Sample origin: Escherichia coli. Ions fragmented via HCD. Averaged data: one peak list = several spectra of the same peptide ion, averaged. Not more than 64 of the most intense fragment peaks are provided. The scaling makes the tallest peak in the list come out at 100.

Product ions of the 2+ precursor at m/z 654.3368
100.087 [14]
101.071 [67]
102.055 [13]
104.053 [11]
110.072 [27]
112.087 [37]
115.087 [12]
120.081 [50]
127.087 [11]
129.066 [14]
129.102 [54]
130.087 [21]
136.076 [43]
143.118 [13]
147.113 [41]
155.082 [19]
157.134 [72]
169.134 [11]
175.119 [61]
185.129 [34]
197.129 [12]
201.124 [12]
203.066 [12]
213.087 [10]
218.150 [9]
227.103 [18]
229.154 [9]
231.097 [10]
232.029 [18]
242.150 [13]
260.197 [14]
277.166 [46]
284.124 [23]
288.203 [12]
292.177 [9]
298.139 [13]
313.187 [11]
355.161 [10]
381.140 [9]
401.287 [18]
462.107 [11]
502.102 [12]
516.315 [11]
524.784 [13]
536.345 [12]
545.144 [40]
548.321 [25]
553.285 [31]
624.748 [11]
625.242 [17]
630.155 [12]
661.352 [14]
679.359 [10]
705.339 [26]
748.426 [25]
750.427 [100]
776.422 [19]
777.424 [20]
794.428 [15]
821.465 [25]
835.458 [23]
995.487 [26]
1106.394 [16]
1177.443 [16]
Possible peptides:
  ALQC(+57.02)SPDYLLK (secure, 99%)
Modifications: carbamidomethylation on C4
Chemical formula: C58H94N14O18S
Calculated monoisotopic mass: 1306.6591 Da
Bond coverage: 7 of 10
Fragment matches: a2 at 157.13, immonium Q at 101.07, y1-H2O at 129.10, immonium Y at 136.08, y1 at 147.11, b2 at 185.13, y8 at 995.49, y6 at 748.43, y7 at 835.46, y1-NH3 at 130.09, y2 at 260.20, y4 at 536.35, b3 at 313.19